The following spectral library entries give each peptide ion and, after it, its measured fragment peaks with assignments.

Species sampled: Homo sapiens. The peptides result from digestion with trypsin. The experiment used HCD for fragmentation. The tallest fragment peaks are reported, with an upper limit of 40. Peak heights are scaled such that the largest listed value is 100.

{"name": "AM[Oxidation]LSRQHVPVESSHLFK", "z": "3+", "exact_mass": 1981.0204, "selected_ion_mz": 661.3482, "moz": [406.714, 1043.552, 420.711, 522.281, 523.257, 522.765, 470.246, 840.414, 939.484, 456.248, 1045.525, 847.428, 169.134, 136.076, 110.072, 223.108, 249.160, 750.378, 875.485, 787.419, 147.113, 197.129, 374.714, 294.181, 911.489, 438.246, 388.712, 776.417, 129.102, 637.293, 946.502, 718.390, 897.449, 138.055, 703.354, 424.249, 130.086, 219.080, 235.144, 251.104], "y": [100, 100, 91, 67, 53, 51, 44, 40, 36, 35, 30, 27, 26, 24, 22, 22, 22, 19, 18, 18, 17, 17, 15, 15, 14, 14, 14, 13, 13, 13, 12, 12, 12, 12, 11, 11, 10, 10, 7, 7], "ion": ["", "y9", "b7^2+", "y9^2+", "", "", "b8^2+", "b7", "b8", "", "", "y7", "internal-VP-28", "", "imm. H", "", "", "", "b8-64", "", "y1", "internal-VP", "", "y2", "a8", "", "", "b7-64", "y1-18", "internal-PVESSH", "y8", "y6", "", "", "b6", "", "y1-17", "b2", "", ""]}
Confidence in the match: high